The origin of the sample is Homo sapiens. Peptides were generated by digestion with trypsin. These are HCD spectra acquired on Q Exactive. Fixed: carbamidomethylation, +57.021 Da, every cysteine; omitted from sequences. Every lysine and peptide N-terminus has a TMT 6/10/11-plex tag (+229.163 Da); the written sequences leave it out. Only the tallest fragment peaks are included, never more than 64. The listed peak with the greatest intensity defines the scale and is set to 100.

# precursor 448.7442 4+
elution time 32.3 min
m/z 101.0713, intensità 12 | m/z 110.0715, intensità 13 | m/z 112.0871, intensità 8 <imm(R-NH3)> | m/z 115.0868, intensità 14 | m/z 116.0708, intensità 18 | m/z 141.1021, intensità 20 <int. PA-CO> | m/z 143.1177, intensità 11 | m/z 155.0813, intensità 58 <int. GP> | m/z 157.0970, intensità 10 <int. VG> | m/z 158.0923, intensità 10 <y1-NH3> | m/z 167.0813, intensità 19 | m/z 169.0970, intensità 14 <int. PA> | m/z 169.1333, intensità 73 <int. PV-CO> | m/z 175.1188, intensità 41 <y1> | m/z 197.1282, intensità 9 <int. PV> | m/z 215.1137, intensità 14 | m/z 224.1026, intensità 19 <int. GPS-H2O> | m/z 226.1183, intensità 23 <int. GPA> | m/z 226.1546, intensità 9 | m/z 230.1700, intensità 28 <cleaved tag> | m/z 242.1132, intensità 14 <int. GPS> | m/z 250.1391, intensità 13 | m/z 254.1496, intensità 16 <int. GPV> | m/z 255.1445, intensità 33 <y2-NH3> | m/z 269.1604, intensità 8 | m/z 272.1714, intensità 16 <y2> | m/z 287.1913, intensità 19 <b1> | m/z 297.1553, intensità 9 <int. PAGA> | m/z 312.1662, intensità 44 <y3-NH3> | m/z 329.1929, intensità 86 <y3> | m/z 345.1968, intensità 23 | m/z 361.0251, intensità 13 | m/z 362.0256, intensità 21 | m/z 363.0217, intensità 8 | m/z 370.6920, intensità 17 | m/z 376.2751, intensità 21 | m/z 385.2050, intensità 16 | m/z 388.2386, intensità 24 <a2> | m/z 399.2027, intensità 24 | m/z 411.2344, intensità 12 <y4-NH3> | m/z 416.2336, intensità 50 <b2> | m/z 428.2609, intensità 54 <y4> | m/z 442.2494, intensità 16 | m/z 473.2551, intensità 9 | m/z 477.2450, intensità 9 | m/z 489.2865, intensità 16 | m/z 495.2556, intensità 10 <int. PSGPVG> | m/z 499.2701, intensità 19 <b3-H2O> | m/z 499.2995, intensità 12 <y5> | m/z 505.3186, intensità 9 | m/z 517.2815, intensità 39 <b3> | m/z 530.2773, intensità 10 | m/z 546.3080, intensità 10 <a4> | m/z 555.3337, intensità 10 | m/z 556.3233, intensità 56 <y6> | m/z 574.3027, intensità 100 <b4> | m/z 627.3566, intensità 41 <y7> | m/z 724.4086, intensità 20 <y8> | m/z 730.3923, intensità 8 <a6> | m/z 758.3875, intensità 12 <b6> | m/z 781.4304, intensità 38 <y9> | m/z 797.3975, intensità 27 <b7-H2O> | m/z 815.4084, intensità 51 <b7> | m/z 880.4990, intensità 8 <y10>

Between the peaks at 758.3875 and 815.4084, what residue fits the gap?
The residue matching the gap of 57.0209 is glycine (G), residue mass 57.0215.

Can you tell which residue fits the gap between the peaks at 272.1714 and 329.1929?
For a gap of 57.0215, the match is glycine (G), with residue mass 57.0215.

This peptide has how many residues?
18 amino acid residues.

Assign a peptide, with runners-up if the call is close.
GETGPSGPVGPAGAVGPR
ID confidence: 0.99

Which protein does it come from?
Collagen alpha-2(I) chain (COL1A2, P08123), residues 979 to 996.

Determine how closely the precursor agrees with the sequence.
The error is -0.1 ppm, given a calculated m/z of 448.7442.